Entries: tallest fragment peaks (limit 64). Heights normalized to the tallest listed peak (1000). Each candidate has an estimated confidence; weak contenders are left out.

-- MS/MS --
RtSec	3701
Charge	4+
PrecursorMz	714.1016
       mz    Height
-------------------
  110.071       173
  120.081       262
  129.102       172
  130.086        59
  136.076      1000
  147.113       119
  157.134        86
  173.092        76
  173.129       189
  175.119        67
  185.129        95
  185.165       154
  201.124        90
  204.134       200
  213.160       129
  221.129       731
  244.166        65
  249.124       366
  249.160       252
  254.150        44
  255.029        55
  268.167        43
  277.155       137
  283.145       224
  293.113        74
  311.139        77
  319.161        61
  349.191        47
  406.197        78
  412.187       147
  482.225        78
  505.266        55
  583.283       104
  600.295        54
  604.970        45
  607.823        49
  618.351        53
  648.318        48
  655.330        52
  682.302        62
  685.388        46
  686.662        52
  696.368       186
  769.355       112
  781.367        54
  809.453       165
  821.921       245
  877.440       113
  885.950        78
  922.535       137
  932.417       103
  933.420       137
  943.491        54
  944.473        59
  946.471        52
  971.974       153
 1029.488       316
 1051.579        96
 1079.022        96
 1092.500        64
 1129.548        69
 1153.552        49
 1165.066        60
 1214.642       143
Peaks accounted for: 147.113 (y1); 204.134 (y2); 319.161 (y3); 482.225 (y4); 682.302 (y6); 781.367 (y7); 1153.552 (y11); 655.330 (y12^2); 821.921 (y15^2); 885.950 (y16^2); 971.974 (y18^2); 648.318 (y18^3); 1029.488 (y19^2); 686.662 (y19^3); 1079.022 (y20^2); 1129.548 (y21^2); 1165.066 (y22^2); 249.124 (b2); 412.187 (b3); 129.102 (y1-18); 130.086 (y1-17); 877.440 (y16-17^2); 221.129 (a2); 157.134 (internal LA-28); 173.092 (internal AT); 173.129 (internal TV-28); 185.129 (internal LA); 201.124 (internal TV); 249.160 (internal YL-28); 277.155 (internal YL); 283.145 (internal FY-28); 293.113 (internal EY); 311.139 (internal FY); 110.071 (imm H); 120.081 (imm F); 136.076 (imm Y)
Best hit: TFYLATVDGDQPHVRPFGAVAEYDGK
Confidence: 99%
Modifications: none
Molecular formula: C130H189N33O40
Cleavages seen: 17 of 25
Source protein: NimC/NimA family protein (GQ588_07050, A0A857DJ74)
Measured neutral mass: 2852.377 Da
Residues whose order the peaks leave open: T1-F2, G9-D10, P12-V14, P16-A19, A21-E22

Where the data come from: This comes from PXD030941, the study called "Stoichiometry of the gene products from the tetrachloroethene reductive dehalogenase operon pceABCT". The material is from Dehalobacter restrictus. Cell-free extracts and soluble and membrane fractions from cultures grown on H2 with tetrachloroethene were analysed by discovery shotgun proteomics. These runs guided peptide selection for a targeted, heavy-peptide quantification. enzyme=trypsin. Fragmentation was carried out by HCD, with Orbitrap Exploris 480 as the instrument.